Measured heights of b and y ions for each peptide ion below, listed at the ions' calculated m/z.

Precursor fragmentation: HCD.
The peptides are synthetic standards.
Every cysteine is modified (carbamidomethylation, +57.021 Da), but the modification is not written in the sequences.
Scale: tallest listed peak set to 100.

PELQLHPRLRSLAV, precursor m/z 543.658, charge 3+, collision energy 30
118.086;2 = y1+
227.103;27 = b2+
340.187;4 = b3+
456.293;7 = y8++
468.245;2 = b4+
524.822;10 = y9++
581.364;13 = y10++
620.867;1 = b10++
645.394;28 = y11++
701.936;100 = y12++
718.388;1 = b6+
766.457;75 = y13++

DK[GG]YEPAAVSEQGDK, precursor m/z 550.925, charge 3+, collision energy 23
147.113;1 = y1+
319.161;4 = y3+
325.643;2 = b4++
332.151;5 = y6++
358.172;3 = b2+
374.169;18 = b5++
381.685;16 = y7++
409.688;11 = b6++
417.204;7 = y8++
445.206;20 = b7++
447.220;6 = y4+
494.740;8 = b8++
501.249;16 = y10++
521.235;3 = b3+
538.256;3 = b9++
576.262;13 = y5+
647.302;1 = y12++
650.278;25 = b4+
663.294;100 = y6+
762.363;37 = y7+
818.368;32 = b6+
833.400;30 = y8+
889.405;62 = b7+
904.437;4 = y9+
988.473;6 = b8+
1001.490;3 = y10+

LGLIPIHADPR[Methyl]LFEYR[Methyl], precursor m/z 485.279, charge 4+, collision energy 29
171.113;4 = b2+
189.135;1 = y1+
284.197;4 = b3+
352.198;5 = y2+
444.567;1 = y10+++
504.785;100 = y7++
514.612;4 = y12+++
597.817;1 = y9++
666.346;5 = y10++
722.888;2 = y11++
771.415;21 = y12++
1008.562;1 = y7+

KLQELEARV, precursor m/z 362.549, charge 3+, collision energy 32
118.086;11 = y1+
242.186;13 = b2+
274.187;7 = y2+
306.689;5 = b5++
345.224;67 = y3+
370.245;19 = b3+
474.267;100 = y4+
499.287;23 = b4+
587.351;10 = y5+
612.372;7 = b5+

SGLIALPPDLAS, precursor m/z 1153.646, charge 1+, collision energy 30
258.145;3 = b3+
371.229;4 = b4+
442.266;17 = b5+
502.251;5 = y5+
555.350;3 = b6+
599.304;100 = y6+
712.388;3 = y7+

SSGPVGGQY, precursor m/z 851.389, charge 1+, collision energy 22
310.140;10 = y2+
329.146;3 = b4+
367.161;2 = y3+
424.183;24 = y4+
428.214;46 = b5+
485.235;19 = b6+
523.251;2 = y5+
542.257;33 = b7+
620.304;43 = y6+
670.315;100 = b8+
677.325;90 = y7+
764.357;5 = y8+

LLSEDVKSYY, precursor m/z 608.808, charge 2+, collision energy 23
182.081;15 = y1+
227.175;39 = b2+
314.207;5 = b3+
345.145;3 = y2+
443.250;1 = b4+
495.724;4 = y8++
518.271;1 = b9++
552.266;4 = y9++
558.277;2 = b5+
560.271;8 = y4+
657.345;2 = b6+
659.340;5 = y5+
774.367;11 = y6+
872.472;4 = b8+
903.409;9 = y7+
990.441;100 = y8+
1035.536;10 = b9+
1103.526;8 = y9+

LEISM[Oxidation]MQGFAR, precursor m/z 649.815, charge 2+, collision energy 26
175.119;9 = y1+
243.134;100 = b2+
246.156;10 = y2+
356.218;14 = b3+
393.224;5 = y3+
428.694;10 = y7++
443.250;4 = b4+
450.246;21 = y4+
472.210;12 = y8++
528.752;56 = y9++
578.305;19 = y5+
593.273;5 = y10++
709.345;12 = y6+
721.326;1 = b6+
849.384;1 = b7+
856.380;24 = y7+
943.412;91 = y8+
1053.474;3 = b9+
1056.496;51 = y9+
1185.539;5 = y10+